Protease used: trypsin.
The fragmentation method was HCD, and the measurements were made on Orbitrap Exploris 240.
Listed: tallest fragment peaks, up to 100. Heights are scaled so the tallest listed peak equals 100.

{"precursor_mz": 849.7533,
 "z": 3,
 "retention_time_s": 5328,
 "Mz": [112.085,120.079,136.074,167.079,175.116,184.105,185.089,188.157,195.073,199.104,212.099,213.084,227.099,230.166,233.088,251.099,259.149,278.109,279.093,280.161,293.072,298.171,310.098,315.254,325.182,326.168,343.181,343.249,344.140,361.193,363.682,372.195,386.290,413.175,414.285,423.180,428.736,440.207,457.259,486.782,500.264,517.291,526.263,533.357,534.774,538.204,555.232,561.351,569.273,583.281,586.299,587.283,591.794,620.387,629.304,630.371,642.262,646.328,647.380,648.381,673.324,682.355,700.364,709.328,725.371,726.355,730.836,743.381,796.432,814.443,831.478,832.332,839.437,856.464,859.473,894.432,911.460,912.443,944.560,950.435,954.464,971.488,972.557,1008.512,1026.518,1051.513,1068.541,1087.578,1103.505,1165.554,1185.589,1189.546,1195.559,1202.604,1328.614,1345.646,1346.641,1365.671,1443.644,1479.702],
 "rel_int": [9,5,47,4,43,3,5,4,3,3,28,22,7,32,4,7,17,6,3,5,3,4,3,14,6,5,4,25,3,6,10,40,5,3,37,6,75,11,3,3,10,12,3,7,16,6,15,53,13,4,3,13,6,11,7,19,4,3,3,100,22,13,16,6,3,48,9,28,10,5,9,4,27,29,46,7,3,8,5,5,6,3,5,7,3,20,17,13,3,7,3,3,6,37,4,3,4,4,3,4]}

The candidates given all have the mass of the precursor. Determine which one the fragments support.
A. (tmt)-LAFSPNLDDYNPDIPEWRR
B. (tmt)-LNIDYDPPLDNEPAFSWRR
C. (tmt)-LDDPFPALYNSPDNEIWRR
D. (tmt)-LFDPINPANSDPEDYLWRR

A, namely (tmt)-LAFSPNLDDYNPDIPEWRR.

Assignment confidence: 99%
Fragment assignments:
- 112.085: Imm-R-NH3
- 120.079: Imm-F
- 136.074: Imm-Y
- 167.079: internal SP-H2O
- 175.116: y1
- 184.105: internal PN-CO
- 185.089: internal SP
- 199.104: internal PE-CO
- 212.099: internal PN
- 213.084: internal PD
- 227.099: internal PE
- 230.166: cleaved tag
- 251.099: internal DY-CO
- 259.149: y3²⁺
- 278.109: internal YN
- 279.093: internal DY
- 315.254: a1
- 325.182: internal PNL
- 326.168: internal PDI
- 343.181: internal WR
- 343.249: b1
- 344.140: internal LDD
- 363.682: y5-NH3²⁺
- 372.195: y5²⁺
- 386.290: a2
- 413.175: internal PEW
- 414.285: b2
- 428.736: y6²⁺
- 440.207: internal PNLD
- 500.264: y3-NH3
- 517.291: y3
- 526.263: y8-NH3²⁺
- 533.357: a3
- 534.774: y8²⁺
- 555.232: internal PNLDD
- 561.351: b3
- 569.273: internal PEWR
- 583.281: y9-NH3²⁺
- 591.794: y9²⁺
- 620.387: a4
- 629.304: y4-NH3
- 630.371: b4-H2O
- 646.328: y4
- 648.381: b4
- 673.324: y10²⁺
- 725.371: y5-H2O
- 726.355: y5-NH3
- 730.836: y11²⁺
- 743.381: y5
- 831.478: a6
- 839.437: y6-NH3
- 856.464: y6
- 859.473: b6
- 944.560: a7
- 950.435: y15²⁺
- 954.464: y7-NH3
- 971.488: y7
- 972.557: b7
- 1051.513: y8-NH3
- 1068.541: y8
- 1087.578: b8
- 1165.554: y9-NH3
- 1185.589: b9-NH3
- 1202.604: b9
- 1328.614: y10-NH3
- 1345.646: y10
- 1346.641: y10 isotope
- 1365.671: b10
- 1443.644: y11-NH3
- 1479.702: b11